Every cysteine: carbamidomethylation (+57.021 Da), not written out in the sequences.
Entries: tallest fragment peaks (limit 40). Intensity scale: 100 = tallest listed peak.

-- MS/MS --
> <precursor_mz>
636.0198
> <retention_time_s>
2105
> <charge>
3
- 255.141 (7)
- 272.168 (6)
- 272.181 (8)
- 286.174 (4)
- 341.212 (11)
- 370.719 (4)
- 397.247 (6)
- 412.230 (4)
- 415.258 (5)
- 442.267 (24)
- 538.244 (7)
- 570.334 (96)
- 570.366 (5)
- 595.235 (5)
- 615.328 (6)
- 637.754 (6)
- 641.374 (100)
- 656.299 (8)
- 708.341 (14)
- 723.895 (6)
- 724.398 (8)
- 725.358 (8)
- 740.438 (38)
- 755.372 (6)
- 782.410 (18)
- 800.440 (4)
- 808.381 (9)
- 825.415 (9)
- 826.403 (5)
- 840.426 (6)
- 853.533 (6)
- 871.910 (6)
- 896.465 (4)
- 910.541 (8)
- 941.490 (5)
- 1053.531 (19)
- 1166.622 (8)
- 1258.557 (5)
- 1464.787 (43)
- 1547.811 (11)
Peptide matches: {"GVAITPQGGNTGLVAGQIPR": "strong"}
Modifications: none
Elemental formula: C82H140N26O26
Calculated mass: 1905.0432 Da
Precursor error: -3.0 ppm
Matched intensity: 71%
Cleavages seen: 9 of 19
From protein: FAD/FMN-containing dehydrogenase (CCNA_03500, A0A0H3CD86)
Position in protein: 67-86
Taxon: Caulobacter vibrioides
Neutral mass: 1905.038 Da
Annotation: y2 272.168, y5 570.334, y6 641.374, y7 740.438, y7++ 370.719, y8 853.533, y9 910.541, y15 1464.787, b4 341.212, b5 442.267, b8 724.398, b12 1053.531, b13 1166.622, y2-NH3 255.141, y15-H2O++ 723.895, y16-H2O 1547.811, int. AIT 286.174

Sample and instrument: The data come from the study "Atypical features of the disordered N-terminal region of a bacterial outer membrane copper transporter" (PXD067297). Sample: Caulobacter vibrioides NA1000. The enzyme used for digestion was trypsin. MS instrument: timsTOF Pro.